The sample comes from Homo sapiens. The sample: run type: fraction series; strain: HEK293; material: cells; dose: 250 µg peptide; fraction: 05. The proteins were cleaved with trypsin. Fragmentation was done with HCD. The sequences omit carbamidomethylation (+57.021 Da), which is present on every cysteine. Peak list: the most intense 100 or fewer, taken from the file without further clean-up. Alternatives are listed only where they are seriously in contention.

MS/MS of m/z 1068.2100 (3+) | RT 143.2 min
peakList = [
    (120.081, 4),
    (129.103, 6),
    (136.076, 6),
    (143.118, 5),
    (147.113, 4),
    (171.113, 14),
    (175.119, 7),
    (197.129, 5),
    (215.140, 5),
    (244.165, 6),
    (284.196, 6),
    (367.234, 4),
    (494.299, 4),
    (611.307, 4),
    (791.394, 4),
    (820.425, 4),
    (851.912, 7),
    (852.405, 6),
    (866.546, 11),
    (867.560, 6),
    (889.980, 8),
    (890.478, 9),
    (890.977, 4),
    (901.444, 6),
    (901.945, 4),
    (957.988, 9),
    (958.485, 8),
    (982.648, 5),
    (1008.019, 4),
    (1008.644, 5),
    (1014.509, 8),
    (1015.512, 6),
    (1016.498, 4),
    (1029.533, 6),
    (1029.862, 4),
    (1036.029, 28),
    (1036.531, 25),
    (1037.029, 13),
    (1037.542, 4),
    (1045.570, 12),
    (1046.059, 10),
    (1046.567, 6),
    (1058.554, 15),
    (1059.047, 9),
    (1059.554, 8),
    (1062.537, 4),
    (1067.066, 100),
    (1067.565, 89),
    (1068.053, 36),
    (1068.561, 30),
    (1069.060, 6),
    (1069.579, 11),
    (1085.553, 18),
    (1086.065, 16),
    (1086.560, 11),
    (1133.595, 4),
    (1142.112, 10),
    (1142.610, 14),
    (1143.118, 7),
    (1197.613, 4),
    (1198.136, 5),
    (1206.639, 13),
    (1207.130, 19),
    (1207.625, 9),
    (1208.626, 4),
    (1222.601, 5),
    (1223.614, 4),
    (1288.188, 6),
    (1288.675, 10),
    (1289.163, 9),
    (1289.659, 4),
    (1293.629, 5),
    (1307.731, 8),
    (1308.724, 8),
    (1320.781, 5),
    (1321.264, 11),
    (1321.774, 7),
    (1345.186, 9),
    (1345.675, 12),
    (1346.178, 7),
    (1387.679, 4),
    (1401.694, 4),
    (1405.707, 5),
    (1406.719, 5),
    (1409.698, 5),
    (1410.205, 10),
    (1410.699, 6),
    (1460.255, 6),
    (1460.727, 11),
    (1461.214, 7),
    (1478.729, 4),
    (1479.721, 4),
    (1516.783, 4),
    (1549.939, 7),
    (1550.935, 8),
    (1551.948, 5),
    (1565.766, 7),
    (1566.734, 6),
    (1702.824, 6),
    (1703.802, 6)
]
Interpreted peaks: 147.11 = y1 +K | 494.30 = y4 +SFI | 820.43 = y6 +YY | 1014.51 = y8 +GH | 1085.55 = y9 +A | 1222.60 = y10 +H | 1293.63 = y11 +A | 1478.73 = y13 +GQ | 1565.77 = y14 +S | 1702.82 = y15 +H | 851.91 = y15(2+) | 901.44 = y16(2+) +V | 957.99 = y17(2+) +I | 1036.03 = y19(2+) +GV | 1142.11 = y21(2+) +LV | 1206.64 = y22(2+) +E | 1345.19 = y24(2+) +NY | 1409.70 = y25(2+) +E | 1516.78 = y27(2+) +LT | 171.11 = b2 +VA | 284.20 = b3 +L | 791.39 = b7 | 129.10 = y1-H2O | 1460.73 = y13-H2O | 1133.60 = y21-NH3(2+) | 1197.61 = y22-H2O(2+) | 367.23 = b4-H2O | 611.31 = b6-NH3 | 1016.50 = b9-NH3 | 143.12 = a2 | 197.13 = internal LT-H2O | 215.14 = internal LT | 120.08 = immonium F | 136.08 = immonium Y | 901.95 = y16(2+)+i | 958.49 = y17(2+)+i | 1015.51 = y8+i | 1036.53 = y19(2+)+i | 1037.03 = y19(2+)+2i | 1086.56 = y9+i | 1142.61 = y21(2+)+i | 1143.12 = y21(2+)+2i | 1223.61 = y10+i | 1410.21 = y25(2+)+i | 1410.70 = y25(2+)+2i | 1479.72 = y13+i
Candidate: VALTENYELVGVIVHSGQAHAGHYYSFIK (prob. 99%)
Modifications: none | Elemental formula: C148H220N38O42 | Backbone bonds with an ion: 19 of 28 | Protein: Ubiquitin carboxyl-terminal hydrolase 24 (USP24, Q9UPU5) | Taxon: Homo sapiens | Measured neutral mass: 3201.608 Da